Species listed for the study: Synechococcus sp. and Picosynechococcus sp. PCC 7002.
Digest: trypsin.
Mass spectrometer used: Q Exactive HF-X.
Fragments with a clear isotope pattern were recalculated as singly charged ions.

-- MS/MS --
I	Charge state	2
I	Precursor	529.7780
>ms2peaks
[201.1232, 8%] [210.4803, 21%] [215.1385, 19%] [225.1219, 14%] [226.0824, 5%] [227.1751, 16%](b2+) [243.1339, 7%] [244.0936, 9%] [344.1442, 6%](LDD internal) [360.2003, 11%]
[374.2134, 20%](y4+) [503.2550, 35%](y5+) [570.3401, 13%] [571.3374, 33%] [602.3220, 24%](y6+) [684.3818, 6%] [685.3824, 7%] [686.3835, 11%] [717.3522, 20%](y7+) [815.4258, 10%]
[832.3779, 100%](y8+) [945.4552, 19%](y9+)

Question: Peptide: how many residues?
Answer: The peptide has 10 residues.

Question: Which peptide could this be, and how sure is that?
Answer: LLDDVEGAAR
Estimated probability: 99%
Could also be: none

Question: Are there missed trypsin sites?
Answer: No.

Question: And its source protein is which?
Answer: Methyl-accepting chemotaxis protein (L3556_02000, A0ABT6EV62, Candidatus Synechococcus), residues 789 to 798.

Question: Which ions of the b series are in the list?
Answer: b2.

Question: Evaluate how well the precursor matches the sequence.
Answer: Theoretical m/z = 529.7775, thus error = +1.0 ppm.